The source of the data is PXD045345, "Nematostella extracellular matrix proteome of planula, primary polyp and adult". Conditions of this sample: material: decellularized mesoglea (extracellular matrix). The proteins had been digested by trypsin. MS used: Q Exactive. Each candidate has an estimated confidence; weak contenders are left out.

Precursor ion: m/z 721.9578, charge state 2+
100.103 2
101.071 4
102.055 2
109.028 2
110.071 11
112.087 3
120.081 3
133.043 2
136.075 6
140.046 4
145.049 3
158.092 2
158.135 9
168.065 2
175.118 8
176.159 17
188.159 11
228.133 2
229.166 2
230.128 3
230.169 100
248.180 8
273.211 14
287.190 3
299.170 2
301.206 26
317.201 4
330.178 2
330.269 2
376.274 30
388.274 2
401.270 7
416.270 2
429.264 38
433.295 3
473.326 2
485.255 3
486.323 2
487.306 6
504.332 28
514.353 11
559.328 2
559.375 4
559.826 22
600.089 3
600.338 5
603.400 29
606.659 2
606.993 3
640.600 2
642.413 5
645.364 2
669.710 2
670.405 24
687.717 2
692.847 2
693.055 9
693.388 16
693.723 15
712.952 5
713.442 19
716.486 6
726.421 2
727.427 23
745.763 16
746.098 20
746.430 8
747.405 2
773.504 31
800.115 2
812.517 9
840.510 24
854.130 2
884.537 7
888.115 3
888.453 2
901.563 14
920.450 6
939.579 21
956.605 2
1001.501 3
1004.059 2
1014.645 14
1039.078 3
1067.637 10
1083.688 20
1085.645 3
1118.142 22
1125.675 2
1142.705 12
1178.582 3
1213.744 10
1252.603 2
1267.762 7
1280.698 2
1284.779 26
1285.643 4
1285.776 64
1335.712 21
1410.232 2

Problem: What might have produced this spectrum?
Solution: (tmt)-AQLQGIVQK(tmt) - very strong, 99%

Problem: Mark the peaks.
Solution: immonium Q (101.071), internal-VQ (228.133), intact tag (230.169), a(1) (273.211), internal-LQG (299.170), b(1) (301.206), y(1) (376.274), a(2) (401.270), b(2) (429.264), y(2)-H2O (486.323), y(2)-NH3 (487.306), y(2) (504.332), a(3) (514.353), y(3) (603.400), a(4) (642.413), b(4) (670.405), precursor-H2O 2+ (712.952), precursor-NH3 2+ (713.442), y(4) (716.486), b(5) (727.427), y(5) (773.504), a(6) (812.517), b(6) (840.510), y(6)-NH3 (884.537), y(6) (901.563), b(7) (939.579), y(7) (1014.645), b(8) (1067.637), y(8)-NH3 (1125.675), y(8) (1142.705)

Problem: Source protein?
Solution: TBCC domain-containing protein 1 (NEMVEDRAFT_v1g140461, A7T0J5), residues 519 to 527.

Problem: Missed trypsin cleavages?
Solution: There are none.